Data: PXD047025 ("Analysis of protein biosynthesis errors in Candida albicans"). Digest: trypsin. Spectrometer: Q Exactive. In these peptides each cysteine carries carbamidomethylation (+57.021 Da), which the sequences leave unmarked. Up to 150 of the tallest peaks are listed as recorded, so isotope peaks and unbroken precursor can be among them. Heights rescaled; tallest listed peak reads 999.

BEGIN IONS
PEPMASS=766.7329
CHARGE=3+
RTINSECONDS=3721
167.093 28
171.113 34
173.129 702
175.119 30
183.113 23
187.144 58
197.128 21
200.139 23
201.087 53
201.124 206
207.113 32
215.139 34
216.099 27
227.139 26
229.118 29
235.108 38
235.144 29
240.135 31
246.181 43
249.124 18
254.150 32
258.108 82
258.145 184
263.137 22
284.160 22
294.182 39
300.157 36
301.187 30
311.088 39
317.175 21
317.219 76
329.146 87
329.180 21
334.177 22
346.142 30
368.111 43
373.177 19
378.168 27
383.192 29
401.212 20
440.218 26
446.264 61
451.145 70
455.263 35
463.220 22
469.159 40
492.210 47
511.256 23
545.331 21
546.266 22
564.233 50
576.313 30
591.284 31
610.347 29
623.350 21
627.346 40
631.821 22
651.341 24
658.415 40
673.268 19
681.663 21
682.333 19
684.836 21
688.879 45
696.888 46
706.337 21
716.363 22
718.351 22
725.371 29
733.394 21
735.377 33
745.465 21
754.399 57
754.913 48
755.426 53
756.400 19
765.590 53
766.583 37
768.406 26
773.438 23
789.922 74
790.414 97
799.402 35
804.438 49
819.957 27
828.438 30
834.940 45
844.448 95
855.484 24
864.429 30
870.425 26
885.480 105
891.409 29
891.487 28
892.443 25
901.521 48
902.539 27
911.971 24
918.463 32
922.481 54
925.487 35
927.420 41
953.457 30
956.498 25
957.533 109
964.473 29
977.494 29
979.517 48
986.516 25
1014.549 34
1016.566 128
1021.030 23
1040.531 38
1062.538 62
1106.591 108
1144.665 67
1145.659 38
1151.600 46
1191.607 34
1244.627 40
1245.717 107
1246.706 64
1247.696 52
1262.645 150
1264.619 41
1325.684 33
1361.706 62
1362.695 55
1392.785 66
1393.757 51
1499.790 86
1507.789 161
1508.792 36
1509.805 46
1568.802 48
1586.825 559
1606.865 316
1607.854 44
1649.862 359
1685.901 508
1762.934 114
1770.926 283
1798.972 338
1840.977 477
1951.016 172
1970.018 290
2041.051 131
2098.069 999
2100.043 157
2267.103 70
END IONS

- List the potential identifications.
  SLGAEAYVDFTKDKDIVEAVK
Confidence: 0.99

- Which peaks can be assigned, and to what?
  246.181 → y2+
317.219 → y3+
446.264 → y4+
545.331 → y5+
658.415 → y6+
773.438 → y7+
901.521 → y8+
1016.566 → y9+
1144.665 → y10+
1245.717 → y11+
623.350 → y11++
1392.785 → y12+
696.888 → y12++
1507.789 → y13+
754.399 → y13++
1606.865 → y14+
885.480 → y15++
1840.977 → y16+
1970.018 → y17+
2041.051 → y18+
1021.030 → y18++
2098.069 → y19+
201.124 → b2+
258.145 → b3+
329.180 → b4+
755.426 → y7-H2O+
756.400 → y7-NH3+
911.971 → y16-H2O++
1040.531 → y19-H2O++
183.113 → b2-H2O+
240.135 → b3-H2O+
440.218 → b5-H2O+
511.256 → b6-H2O+
1264.619 → b12-H2O+
918.463 → b17-NH3++
173.129 → a2+
301.187 → a4+
171.113 → int LG
201.087 → int AE
207.113 → int AY-CO
229.118 → int DI
235.108 → int AY
235.144 → int YV-CO
249.124 → int FT
258.108 → int GAE
263.137 → int YV
300.157 → int VEA
329.146 → int GAEA
334.177 → int AYV
378.168 → int YVD
463.220 → int EAYV
1145.659 → y10+ M+1
1508.792 → y13+ M+1
1509.805 → y13+ M+2

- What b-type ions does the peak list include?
  b2, b3 and b4.